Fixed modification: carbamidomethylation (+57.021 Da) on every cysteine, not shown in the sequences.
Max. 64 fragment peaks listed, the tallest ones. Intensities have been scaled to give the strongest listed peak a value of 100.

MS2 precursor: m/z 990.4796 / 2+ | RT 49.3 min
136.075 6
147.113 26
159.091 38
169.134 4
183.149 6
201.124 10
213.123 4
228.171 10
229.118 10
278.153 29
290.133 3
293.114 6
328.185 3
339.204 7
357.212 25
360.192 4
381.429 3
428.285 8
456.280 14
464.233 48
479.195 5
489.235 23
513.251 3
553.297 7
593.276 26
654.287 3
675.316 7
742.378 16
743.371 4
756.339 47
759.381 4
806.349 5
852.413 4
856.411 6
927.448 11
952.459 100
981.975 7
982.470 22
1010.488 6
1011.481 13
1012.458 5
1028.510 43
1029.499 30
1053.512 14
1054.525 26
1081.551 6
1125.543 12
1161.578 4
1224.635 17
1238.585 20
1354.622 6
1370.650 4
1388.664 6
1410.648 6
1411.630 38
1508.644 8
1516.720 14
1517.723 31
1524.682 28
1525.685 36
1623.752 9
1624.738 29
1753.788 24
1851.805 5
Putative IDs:
1) KVEVNGDNATPVYEWMK | 99%
Explained intensity: 72% | Backbone bonds with an ion: 14 of 16 | Species: Sordaria macrospora | Order taken from the database: K1-V2, G6-D7
Interpreted peaks:
- 147.113: y1
- 278.153: y2
- 464.233: y3
- 593.276: y4
- 756.339: y5
- 952.459: y7
- 1053.512: y8
- 1238.585: y10
- 1410.648: y12
- 1524.682: y13
- 1623.752: y14
- 228.171: b2
- 357.212: b3
- 456.280: b4
- 742.378: b7
- 856.411: b8
- 927.448: b9
- 1028.510: b10
- 1125.543: b11
- 1224.635: b12
- 1516.720: b14
- 339.204: b3-18
- 553.297: b5-17
- 1010.488: b10-18
- 1011.481: b10-17
- 1370.650: b13-17
- 428.285: a4
- 981.975: parent-17(2+)
- 201.124: internal VE-28
- 229.118: internal VE
- 293.114: internal YE
- 328.185: internal VEV
- 360.192: internal PVY
- 479.195: internal YEW
- 489.235: internal PVYE
- 675.316: internal PVYEW
- 806.349: internal PVYEWM
- 136.075: imm Y
- 159.091: imm W
- 1525.685: y13 isotope

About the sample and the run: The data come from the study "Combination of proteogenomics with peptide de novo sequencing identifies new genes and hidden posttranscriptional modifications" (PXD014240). The sample was taken from Sordaria macrospora. Sample conditions: strain: R19027 (wild type); genotype: wild type; genome: PRJNA391581; material: mycelium; time: 7 days; medium: BMM liquid medium; method: trypsin digestion, pH 8. Protein digestion was performed with trypsin.